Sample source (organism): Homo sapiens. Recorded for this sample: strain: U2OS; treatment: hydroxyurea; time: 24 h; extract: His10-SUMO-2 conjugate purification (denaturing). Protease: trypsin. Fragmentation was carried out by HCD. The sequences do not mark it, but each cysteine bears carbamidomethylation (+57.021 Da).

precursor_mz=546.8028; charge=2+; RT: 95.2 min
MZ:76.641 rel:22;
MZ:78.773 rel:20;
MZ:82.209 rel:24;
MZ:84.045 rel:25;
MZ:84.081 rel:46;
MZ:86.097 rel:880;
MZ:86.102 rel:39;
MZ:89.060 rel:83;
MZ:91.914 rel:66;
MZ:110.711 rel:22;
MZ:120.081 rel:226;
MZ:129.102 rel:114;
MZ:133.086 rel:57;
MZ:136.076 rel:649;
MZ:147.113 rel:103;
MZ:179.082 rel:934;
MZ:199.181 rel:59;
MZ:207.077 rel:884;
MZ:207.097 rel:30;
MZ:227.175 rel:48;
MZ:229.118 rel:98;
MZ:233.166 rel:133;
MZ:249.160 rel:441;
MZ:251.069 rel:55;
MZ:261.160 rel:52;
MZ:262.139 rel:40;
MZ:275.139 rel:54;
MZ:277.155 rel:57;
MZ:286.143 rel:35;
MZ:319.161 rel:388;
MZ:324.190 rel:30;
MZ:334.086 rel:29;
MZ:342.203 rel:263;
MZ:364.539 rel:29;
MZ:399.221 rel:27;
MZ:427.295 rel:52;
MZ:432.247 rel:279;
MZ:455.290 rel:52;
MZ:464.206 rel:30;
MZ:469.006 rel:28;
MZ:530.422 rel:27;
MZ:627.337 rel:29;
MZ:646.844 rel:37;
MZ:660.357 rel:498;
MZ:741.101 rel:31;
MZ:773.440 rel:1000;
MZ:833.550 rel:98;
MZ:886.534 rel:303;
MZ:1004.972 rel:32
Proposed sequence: (carb)-YILDIIGDK, 99%
Mass error: +4.4 ppm | Matched intensity: 78% | Observed mass: 1091.591 Da | Residues whose order the peaks leave open: D4-I5
Peak annotations: 84.081 imm(K-NH3), 86.097 imm(L/I), 129.102 y1-H2O, 136.076 imm(Y), 147.113 y1, 179.082 a1, 199.181 int(IL-CO), 207.077 b1, 227.175 int(IL), 229.118 int(LD), 262.139 y2, 286.143 int(IGD), 319.161 y3, 342.203 int(ILD), 399.221 int(DIIG), 432.247 y4, 455.290 int(ILDI), 660.357 y6, 773.440 y7, 886.534 y8